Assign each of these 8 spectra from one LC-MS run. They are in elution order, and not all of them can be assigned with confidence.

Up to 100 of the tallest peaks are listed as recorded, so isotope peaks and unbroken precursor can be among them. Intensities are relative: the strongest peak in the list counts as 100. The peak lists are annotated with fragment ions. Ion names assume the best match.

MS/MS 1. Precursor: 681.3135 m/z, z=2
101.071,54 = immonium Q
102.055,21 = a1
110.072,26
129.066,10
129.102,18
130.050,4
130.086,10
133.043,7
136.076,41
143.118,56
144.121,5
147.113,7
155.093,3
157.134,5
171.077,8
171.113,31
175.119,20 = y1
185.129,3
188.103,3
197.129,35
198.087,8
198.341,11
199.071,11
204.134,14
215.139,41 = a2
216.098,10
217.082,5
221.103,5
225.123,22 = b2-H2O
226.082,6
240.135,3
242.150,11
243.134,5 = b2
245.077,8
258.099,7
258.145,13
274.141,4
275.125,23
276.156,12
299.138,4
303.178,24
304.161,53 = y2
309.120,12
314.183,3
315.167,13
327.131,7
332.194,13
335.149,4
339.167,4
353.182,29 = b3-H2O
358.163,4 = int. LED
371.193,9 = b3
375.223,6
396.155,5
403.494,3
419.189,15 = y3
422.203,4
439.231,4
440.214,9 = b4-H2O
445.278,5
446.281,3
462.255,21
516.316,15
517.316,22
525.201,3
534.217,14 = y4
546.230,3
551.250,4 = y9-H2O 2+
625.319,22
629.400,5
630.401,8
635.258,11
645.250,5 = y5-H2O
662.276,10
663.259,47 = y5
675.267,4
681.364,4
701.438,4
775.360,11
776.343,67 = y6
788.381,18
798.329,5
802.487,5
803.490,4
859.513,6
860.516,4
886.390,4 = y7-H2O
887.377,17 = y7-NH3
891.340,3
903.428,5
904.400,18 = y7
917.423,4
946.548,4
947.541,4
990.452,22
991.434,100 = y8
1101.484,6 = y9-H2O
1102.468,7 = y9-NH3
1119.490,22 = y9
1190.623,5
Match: ELQSQLEDDQ(deam)R
Reliability: very high, 98%

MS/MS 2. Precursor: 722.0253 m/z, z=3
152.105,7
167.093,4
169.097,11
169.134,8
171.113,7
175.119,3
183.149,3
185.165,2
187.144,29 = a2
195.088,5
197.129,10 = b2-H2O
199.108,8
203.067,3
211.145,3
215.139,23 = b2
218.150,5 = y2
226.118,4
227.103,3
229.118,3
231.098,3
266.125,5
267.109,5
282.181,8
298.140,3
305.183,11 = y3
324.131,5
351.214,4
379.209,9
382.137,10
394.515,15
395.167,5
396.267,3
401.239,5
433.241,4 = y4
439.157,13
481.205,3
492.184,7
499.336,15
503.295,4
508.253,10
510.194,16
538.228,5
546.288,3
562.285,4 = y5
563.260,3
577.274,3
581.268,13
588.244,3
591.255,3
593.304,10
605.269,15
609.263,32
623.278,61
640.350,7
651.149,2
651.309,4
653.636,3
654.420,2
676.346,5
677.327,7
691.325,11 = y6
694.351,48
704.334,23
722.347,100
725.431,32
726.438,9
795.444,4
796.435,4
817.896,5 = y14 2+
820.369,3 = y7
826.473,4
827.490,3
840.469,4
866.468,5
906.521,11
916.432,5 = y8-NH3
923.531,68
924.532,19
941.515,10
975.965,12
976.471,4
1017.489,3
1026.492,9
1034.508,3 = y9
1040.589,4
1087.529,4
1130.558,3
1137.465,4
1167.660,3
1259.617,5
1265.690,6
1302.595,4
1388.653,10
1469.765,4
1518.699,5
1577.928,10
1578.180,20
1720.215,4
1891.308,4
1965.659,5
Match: LTSDLDSLRETLEEEQSAK
Reliability: high, 90%
Peptide ends: one end was not made by the enzyme

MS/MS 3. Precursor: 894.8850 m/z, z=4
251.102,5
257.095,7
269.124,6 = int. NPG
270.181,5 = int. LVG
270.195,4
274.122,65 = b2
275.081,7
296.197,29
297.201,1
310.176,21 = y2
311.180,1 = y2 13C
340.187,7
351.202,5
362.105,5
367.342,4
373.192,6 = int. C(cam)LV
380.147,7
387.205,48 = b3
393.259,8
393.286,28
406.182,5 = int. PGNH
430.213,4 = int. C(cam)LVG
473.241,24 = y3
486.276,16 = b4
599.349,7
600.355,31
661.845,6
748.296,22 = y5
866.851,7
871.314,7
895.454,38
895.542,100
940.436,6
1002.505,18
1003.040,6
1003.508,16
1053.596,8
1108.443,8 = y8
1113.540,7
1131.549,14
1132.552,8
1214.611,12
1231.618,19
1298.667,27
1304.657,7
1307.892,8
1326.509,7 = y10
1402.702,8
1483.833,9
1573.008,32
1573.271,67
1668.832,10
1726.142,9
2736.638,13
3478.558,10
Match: LC(cam)LVGQTIDDNLNNC(cam)NPGNHAM(ox)SC(cam)IC(cam)DYYK via the M+1 peak
Reliability: low, 55%
Competing matches: LC(cam)LVGQTIDDNLNNC(cam)NP(ox)GNHAMSC(cam)IC(cam)DYYK via the M+1 peak, very low, 20%; LC(cam)LVGQTIDDNLNNC(cam)NPGN(deam)HAM(ox)SC(cam)IC(cam)DYYK, very low, 5%
Protein match: Putative profilin splice variant 4 (PFN1, G4VTE3)

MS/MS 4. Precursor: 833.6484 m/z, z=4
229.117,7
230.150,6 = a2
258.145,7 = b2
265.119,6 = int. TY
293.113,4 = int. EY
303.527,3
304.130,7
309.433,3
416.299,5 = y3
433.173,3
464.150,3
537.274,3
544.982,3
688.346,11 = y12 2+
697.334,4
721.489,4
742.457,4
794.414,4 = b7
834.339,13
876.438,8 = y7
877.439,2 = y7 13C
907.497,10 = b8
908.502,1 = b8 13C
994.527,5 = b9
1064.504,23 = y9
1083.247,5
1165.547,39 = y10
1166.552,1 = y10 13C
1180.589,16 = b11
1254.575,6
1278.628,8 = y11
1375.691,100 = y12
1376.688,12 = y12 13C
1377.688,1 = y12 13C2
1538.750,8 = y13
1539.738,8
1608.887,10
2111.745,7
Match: (cam)-ISTALHNLSGEYEGTYYPLTGMSEEDRIK
Reliability: very low, 35%

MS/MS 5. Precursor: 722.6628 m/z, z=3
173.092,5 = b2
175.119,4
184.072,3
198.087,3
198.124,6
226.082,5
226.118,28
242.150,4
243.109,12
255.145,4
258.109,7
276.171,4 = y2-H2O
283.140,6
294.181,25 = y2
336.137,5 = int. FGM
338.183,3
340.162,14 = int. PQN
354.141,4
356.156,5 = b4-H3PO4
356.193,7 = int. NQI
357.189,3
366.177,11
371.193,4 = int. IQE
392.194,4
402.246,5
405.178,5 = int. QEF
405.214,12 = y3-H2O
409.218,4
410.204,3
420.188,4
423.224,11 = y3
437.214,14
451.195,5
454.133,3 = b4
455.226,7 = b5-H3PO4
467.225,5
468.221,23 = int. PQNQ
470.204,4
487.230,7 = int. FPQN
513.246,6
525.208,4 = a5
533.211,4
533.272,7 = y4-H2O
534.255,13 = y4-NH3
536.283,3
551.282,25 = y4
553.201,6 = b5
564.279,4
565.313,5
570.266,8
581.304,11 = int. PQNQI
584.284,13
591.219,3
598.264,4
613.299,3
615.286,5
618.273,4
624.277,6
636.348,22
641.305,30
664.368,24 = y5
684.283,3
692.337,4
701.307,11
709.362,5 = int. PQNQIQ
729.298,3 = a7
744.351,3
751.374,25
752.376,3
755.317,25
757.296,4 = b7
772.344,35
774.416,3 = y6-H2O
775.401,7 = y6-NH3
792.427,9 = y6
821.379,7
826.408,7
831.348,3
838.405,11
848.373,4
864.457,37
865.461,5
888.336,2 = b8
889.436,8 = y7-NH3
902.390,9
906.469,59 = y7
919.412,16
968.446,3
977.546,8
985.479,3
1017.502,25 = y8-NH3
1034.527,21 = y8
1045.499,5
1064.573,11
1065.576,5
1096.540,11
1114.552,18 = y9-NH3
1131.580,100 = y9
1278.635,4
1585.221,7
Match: ATS(ph)NVFGMFPQNQIQEFK
Reliability: high, 95%
Protein match: Myosin regulatory light chain, putative (G4LUD9)

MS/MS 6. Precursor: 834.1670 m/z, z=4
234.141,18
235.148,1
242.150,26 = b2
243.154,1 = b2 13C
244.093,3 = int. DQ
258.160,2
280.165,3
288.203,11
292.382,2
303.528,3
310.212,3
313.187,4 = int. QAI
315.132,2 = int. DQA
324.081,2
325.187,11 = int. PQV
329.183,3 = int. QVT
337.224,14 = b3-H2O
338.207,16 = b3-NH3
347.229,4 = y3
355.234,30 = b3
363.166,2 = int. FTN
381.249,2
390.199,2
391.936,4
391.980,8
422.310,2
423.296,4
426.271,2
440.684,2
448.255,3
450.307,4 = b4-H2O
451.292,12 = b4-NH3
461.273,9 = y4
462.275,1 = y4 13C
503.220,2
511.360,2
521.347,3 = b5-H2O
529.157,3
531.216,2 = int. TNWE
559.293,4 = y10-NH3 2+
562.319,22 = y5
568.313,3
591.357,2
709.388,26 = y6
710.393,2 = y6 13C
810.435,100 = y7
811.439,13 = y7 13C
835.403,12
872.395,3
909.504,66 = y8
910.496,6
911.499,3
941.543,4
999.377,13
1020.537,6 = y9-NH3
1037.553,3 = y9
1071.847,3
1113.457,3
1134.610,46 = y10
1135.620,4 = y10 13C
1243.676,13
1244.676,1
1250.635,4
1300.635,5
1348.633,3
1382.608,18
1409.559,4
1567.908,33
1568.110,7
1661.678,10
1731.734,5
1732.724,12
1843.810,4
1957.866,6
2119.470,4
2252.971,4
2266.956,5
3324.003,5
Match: QILLASFDQAIHTTNWEDDPQVTFTNLSK via the M+1 peak
Reliability: high, 85%
Protein match: Thimet oligopeptidase (M03 family) (G4LW91)

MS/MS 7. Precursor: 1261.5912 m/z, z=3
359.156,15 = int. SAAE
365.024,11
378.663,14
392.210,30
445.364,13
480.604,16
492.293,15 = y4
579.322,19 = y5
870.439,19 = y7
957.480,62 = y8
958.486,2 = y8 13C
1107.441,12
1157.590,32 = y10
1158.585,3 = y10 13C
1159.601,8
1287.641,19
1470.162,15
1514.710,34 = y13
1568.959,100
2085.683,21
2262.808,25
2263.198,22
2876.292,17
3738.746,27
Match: STIDMNNEISAAELFESSTNLNNESLSYQSGFLR via the M+1 peak
Reliability: low, 55%

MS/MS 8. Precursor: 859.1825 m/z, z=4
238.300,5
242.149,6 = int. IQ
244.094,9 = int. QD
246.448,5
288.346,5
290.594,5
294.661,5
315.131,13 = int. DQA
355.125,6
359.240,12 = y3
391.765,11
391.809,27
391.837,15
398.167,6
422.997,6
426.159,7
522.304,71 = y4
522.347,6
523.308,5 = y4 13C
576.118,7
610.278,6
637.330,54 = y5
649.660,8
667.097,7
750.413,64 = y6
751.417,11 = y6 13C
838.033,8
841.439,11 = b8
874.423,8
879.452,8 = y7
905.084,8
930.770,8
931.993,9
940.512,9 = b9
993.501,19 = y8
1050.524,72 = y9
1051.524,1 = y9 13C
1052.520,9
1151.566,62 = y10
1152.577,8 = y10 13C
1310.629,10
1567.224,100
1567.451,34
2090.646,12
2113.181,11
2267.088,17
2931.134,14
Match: TIQDQALAVLLAWREENGDSATGNELDYALR via the M+1 peak
Reliability: moderate, 80%
Competing matches: TIQDQALAVLLAWREEN(deam)GDSATGNELDYALR, very low, 10%
Deamidation and a 13C precursor both add about 1 Da.

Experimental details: The sample material stems from Schistosoma mansoni. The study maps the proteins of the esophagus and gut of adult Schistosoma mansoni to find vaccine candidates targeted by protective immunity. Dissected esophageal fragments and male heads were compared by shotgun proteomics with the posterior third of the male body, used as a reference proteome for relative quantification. Sample details: material: esophageal fragment; time: adult, 45 days after mouse infection. Proteolysis was carried out with trypsin.